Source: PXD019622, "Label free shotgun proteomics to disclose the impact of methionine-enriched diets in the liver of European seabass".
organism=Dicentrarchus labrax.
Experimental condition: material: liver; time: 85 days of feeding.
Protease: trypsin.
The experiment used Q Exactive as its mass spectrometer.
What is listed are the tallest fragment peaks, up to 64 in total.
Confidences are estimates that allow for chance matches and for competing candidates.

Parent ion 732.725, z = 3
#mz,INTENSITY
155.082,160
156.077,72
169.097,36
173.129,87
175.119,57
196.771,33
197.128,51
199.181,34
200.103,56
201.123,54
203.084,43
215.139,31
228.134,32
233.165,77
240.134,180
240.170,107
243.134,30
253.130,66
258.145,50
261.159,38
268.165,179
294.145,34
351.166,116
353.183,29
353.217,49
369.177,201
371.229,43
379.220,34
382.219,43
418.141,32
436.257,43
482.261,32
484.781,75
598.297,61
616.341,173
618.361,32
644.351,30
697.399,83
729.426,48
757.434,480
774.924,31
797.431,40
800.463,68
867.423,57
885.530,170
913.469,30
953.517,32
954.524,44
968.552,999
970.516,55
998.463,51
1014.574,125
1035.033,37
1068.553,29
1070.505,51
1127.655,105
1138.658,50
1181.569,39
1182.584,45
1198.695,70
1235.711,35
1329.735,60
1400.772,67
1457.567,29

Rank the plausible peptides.
KELDYFAMALEKPQRPFL
Assignment confidence: 99%
Also possible: nothing close

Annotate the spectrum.
b2-H2O 240.134
b2 258.145
y2-H2O 261.159
b3-H2O 353.217
b3 371.229
y6^2+ 379.220
internal PQR 382.219
y6 757.434
b7 867.423
y7 885.530
y15^2+ 913.469
b8 998.463
y8 1014.574
y9 1127.655
b10 1182.584
y10 1198.695
y11 1329.735
y12 1400.772